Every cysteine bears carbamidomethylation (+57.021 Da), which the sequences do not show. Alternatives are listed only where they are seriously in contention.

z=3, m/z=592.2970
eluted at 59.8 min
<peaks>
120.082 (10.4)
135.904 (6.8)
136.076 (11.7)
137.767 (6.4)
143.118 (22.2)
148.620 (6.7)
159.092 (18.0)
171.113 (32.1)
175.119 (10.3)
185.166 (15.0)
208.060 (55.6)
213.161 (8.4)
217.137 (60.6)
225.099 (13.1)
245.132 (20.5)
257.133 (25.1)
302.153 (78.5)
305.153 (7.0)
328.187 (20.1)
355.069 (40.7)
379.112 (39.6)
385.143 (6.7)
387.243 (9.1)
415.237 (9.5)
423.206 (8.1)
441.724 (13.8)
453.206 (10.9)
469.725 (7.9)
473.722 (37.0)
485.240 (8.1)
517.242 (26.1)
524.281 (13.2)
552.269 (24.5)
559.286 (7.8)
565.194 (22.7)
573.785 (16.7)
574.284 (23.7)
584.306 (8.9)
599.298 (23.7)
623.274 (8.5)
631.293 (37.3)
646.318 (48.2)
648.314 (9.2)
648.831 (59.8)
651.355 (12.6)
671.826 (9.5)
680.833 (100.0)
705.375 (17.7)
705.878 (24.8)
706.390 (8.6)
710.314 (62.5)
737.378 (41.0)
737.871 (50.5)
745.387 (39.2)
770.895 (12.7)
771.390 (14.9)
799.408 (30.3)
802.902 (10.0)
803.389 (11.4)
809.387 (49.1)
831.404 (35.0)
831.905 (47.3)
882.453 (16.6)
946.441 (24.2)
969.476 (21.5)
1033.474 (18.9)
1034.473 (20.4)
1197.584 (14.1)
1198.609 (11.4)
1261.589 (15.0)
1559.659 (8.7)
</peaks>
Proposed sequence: LGMIVDLSHVSAETM(ox)R - very strong, 99%
Mods: oxidation on M15; Calculated mass: 1773.8753 Da; Precursor mass error: -3.5 ppm; Protein: Dipeptidase (AO090023000428, Q2UHJ0); Protein's organism: Aspergillus oryzae; Neutral mass: 1773.869 Da; Residues the ladder does not order: A12-E13, T14-M15
Fragment ions:
mz,ion
143.118,a(2)
171.113,b(2)
175.119,y(1)
302.153,b(3)
328.187,internal-IVD
387.243,a(4)
415.237,b(4)
423.206,y(3)
441.724,y(8)-64^2+
473.722,y(8)^2+
485.240,y(9)-64^2+
517.242,y(9)^2+
524.281,b(10)-18^2+
559.286,y(5)-64
573.785,y(10)^2+
574.284,y(10)^2+ iso1
599.298,y(11)-64^2+
623.274,y(5)
631.293,y(11)^2+
646.318,y(6)-64
648.831,y(12)-64^2+
671.826,y(12)-18^2+
680.833,y(12)^2+
705.375,y(13)-64^2+
705.878,y(13)-64^2+ iso1
710.314,y(6)
737.378,y(13)^2+
745.387,y(7)-64
770.895,y(14)-64^2+
771.390,y(14)-64^2+ iso1
799.408,y(15)-64^2+
802.902,y(14)^2+
809.387,y(7)
831.404,y(15)^2+
831.905,y(15)^2+ iso1
946.441,y(8)
969.476,y(9)-64
1033.474,y(9)
1034.473,y(9) iso1
1197.584,y(11)-64
1261.589,y(11)

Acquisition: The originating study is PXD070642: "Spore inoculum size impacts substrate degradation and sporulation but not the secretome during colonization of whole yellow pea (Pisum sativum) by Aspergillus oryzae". Species listed for the study: Lathyrus oleraceus and Aspergillus oryzae RIB40. Recorded for this sample: material: aqueous extract of colonized pea; time: 7 days; medium: whole yellow pea (solid-state fermentation). The peptides result from digestion with trypsin. These spectra were measured on Orbitrap Exploris 480.